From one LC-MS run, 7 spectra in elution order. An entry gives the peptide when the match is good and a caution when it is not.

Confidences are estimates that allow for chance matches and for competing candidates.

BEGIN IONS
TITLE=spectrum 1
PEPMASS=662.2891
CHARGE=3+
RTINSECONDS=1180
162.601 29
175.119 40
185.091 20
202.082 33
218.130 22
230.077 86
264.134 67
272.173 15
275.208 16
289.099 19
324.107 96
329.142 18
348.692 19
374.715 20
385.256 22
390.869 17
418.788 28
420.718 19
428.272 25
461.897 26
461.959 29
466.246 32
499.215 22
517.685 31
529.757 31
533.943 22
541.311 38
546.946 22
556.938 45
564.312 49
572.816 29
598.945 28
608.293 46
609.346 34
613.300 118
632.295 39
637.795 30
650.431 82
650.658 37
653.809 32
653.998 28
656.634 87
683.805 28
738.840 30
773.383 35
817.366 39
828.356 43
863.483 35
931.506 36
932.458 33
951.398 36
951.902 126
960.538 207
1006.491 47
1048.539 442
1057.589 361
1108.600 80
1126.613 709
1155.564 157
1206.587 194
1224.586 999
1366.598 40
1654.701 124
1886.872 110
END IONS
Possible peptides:
- NDVC[Carbamidomethyl]QC[Carbamidomethyl]AEENC[Carbamidomethyl]SLQKK picked at isotope +2 - about even
Observed mass: 1983.845 Da (M+2 peak)
Interpreted peaks: 1206.587 [y10+], 1654.701 [y13+], 230.077 [b2+], 1006.491 [y8+], 1366.598 [y11+], 202.082 [a2+], 738.840 [y12-H2O++], 683.805 [y11++], 385.256 [y3-H2O+], 329.142 [b3+], 275.208 [y2+]

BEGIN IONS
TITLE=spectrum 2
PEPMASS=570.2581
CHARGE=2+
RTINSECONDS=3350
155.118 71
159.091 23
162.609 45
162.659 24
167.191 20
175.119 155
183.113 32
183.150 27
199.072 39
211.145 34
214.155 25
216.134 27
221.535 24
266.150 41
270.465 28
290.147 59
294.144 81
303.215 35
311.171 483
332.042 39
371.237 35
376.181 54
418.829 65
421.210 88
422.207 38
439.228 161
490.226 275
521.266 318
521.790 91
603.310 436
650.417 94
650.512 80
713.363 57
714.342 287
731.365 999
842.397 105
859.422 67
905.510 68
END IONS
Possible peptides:
- S[Phospho]LQQLAEDR - almost certain
Molecular formula: C43H75N14O20P
Theoretical neutral mass: 1138.5020 Da
Precursor mass error: -0.3 ppm
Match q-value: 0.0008
Observed mass: 1138.502 Da
Interpreted peaks: 731.365 [y6+], 311.171 [b3-H3PO4+], 603.310 [y5+], 521.266 [precursor-H3PO4++], 714.342 [y6-NH3+], 490.226 [y4+], 439.228 [b4-H3PO4+], 175.119 [y1+], 842.397 [y7-NH3+], 421.210 [y7-H2O++], 859.422 [y7+], 290.147 [y2+], 713.363 [y6-H2O+], 183.113 [b2-H3PO4+]

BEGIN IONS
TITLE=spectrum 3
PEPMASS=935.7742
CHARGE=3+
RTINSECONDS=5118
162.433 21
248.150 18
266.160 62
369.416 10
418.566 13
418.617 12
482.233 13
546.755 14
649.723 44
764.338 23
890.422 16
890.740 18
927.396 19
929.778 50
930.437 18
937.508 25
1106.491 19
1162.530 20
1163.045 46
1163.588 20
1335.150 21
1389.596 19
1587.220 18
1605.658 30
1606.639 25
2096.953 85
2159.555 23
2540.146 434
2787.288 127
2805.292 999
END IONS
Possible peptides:
- HKTDLNPDNLQGGDDLDPNYVLSSR plus a sodium ion in place of a proton (+21.982 Da), site not determined - about even
Observed mass: 2804.301 Da
Interpreted peaks: 2805.292 [precursor+], 2540.146 [y23+], 2096.953 [y19+], 266.160 [b2+], 929.778 [precursor-H2O+++], 764.338 [b14++], 1162.530 [y21++], 1163.588 [y10+], 927.396 [b17-NH3++], 248.150 [b2-H2O+], 482.233 [b4+]

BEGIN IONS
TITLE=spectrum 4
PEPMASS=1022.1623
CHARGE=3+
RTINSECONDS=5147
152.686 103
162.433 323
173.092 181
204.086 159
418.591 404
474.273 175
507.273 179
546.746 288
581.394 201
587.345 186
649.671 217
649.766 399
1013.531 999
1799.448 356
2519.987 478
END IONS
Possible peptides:
- TAGQFS[Phospho]ANSQSPVKSPIN[Deamidated]GVPNSQITTPR - about even
- TAGQFS[Phospho]AN[Deamidated]SQSPVKSPINGVPNSQITTPR - less likely
Observed mass: 3063.465 Da
Interpreted peaks for the leading candidate: 1013.531 [y9+], 587.345 [y5+], 173.092 [b2+], 507.273 [y9++], 474.273 [y4+]

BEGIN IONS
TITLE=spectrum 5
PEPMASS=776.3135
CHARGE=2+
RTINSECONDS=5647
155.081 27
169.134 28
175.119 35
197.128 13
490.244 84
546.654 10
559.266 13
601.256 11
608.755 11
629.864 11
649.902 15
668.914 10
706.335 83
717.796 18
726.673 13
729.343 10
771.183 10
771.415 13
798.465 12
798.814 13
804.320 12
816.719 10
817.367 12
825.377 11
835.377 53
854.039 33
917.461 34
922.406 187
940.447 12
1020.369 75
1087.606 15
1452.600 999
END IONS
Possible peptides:
- YDGPVSEFS[Phospho]PMSR - almost certain
Molecular formula: C64H95N16O25PS
Theoretical neutral mass: 1550.6113 Da
Precursor mass error: +0.8 ppm
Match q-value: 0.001
Observed mass: 1550.612 Da
Interpreted peaks: 922.406 [y8-H3PO4+], 490.244 [y4+], 706.335 [y6-H3PO4+], 835.377 [y7-H3PO4+], 175.119 [y1+], 559.266 [y5-H3PO4+], 804.320 [y6+], 601.256 [b6-H2O+], 608.755 [y10++]

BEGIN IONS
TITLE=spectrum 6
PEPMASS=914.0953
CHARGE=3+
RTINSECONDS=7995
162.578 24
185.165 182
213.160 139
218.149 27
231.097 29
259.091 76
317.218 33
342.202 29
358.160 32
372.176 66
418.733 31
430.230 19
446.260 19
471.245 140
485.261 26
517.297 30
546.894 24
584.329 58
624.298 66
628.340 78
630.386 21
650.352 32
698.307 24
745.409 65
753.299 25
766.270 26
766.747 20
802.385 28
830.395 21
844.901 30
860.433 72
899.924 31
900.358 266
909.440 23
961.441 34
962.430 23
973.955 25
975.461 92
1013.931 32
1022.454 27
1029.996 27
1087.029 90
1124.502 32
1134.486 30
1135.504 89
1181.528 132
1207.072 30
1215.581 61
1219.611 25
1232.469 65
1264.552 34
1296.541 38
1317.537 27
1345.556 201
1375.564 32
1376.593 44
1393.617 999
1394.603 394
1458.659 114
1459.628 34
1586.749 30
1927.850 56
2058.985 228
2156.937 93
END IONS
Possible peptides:
- IVEEIIQ[Deamidated]ET[Phospho]KGESDLDDDLAEVAK - highly likely
Molecular formula: C113H187N26O50P
Theoretical neutral mass: 2739.2627 Da
Precursor mass error: +0.5 ppm
From protein: Neurofilament medium polypeptide-like (LOC113107039, A0A6P6PV22)
Observed mass: 2739.264 Da
Interpreted peaks: 2058.985 [y19-H3PO4+], 185.165 [a2+], 471.245 [b4+], 213.160 [b2+], 1458.659 [y14-H2O+], 2156.937 [y19+], 975.461 [y9+], 860.433 [y8+], 624.298 [b10-NH3++], 372.176 [internal EEI], 745.409 [y7+], 1215.581 [y22-H3PO4++], 584.329 [b5+], 1264.552 [y22++], 1459.628 [y14-NH3+], 317.218 [y3+], 1013.931 [y18-NH3++], 358.160 [internal VEE], 517.297 [y5+], 1586.749 [y15-H2O+], 342.202 [b3+], 218.149 [y2+], 1029.996 [y19-H3PO4++], 485.261 [internal EEII], 630.386 [y6+], 446.260 [y4+]

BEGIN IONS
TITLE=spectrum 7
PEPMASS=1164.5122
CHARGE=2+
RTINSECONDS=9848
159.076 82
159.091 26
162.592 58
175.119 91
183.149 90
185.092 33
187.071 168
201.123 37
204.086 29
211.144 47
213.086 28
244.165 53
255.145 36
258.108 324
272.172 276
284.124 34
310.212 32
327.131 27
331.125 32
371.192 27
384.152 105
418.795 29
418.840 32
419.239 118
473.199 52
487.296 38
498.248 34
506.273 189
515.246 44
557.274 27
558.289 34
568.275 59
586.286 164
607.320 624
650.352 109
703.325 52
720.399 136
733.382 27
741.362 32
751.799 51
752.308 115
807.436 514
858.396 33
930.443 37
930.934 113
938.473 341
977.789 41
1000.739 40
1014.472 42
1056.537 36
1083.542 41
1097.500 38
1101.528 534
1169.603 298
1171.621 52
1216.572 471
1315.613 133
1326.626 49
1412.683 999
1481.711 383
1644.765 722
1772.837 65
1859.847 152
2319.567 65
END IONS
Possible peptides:
- DPALSGAHS[Phospho]PVDYMSITSFPR - highly likely
Molecular formula: C99H151N26O35PS
Theoretical neutral mass: 2327.0293 Da
Precursor mass error: -8.4 ppm
From protein: Glutathione hydrolase (LOC113068654, A0A6P6MMF0)
Observed mass: 2327.010 Da
Interpreted peaks: 1412.683 [y12+], 607.320 [y5+], 1101.528 [y9+], 807.436 [y7+], 1216.572 [y10+], 1481.711 [y13-H3PO4+], 938.473 [y8+], 272.172 [y2+], 506.273 [y4+], 720.399 [y6+], 419.239 [y3+], 752.308 [b14-H2O++], 175.119 [y1+], 201.123 [internal LS], 255.145 [y2-NH3+], 284.124 [b3+], 185.092 [a2+], 741.362 [y13-H3PO4++], 213.086 [b2+]

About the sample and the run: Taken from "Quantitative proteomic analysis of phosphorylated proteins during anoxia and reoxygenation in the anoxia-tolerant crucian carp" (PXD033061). The biological source of the sample is Carassius carassius. Sample conditions: material: brain; extract: phosphopeptides (TiO2 enrichment). The peptides come from proteins digested with trypsin. Instrument of acquisition: Q Exactive.